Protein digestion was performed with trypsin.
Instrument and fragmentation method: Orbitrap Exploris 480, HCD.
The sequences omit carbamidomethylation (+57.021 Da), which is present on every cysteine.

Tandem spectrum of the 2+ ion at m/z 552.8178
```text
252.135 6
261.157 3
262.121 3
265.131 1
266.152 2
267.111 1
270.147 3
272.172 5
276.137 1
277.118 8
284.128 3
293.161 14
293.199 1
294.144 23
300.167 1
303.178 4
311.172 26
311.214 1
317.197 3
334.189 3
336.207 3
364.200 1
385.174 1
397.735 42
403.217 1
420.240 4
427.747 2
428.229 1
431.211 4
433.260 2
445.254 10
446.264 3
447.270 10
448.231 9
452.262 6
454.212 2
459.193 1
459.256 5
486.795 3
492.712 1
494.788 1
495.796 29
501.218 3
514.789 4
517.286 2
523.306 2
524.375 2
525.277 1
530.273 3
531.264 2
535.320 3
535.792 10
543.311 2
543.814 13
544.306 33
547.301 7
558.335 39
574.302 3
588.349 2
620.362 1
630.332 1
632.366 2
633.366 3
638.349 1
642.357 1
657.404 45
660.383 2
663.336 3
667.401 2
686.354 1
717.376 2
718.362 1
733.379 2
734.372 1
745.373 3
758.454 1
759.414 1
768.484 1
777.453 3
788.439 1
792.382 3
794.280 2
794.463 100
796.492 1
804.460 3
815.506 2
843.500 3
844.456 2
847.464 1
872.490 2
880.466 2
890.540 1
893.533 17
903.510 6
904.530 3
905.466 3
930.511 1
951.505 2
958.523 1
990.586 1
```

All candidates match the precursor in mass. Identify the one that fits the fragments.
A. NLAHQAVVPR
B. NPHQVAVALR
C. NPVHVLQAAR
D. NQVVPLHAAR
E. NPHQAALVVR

NPVHVLQAAR, option C. Matched b and y ions by option: 4 for A, 5 for B, 16 for C, 5 for D and 5 for E.

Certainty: very strong
What each peak is:
794.463	y7
657.404	y6
397.735	y7 2+
558.335	y5
544.306	precursor-NH3 2+
495.796	y9 2+
311.172	b3
294.144	b3-NH3
893.533	y8
293.161	b3-H2O
543.814	precursor-H2O 2+
447.270	y8 2+
445.254	y4
448.231	b4
547.301	b5
530.273	b5-NH3
334.189	int(PVH)
317.197	y3
660.383	b6
300.167	y3-NH3
788.439	b7
428.229	y4-NH3
930.511	b9
990.586	y9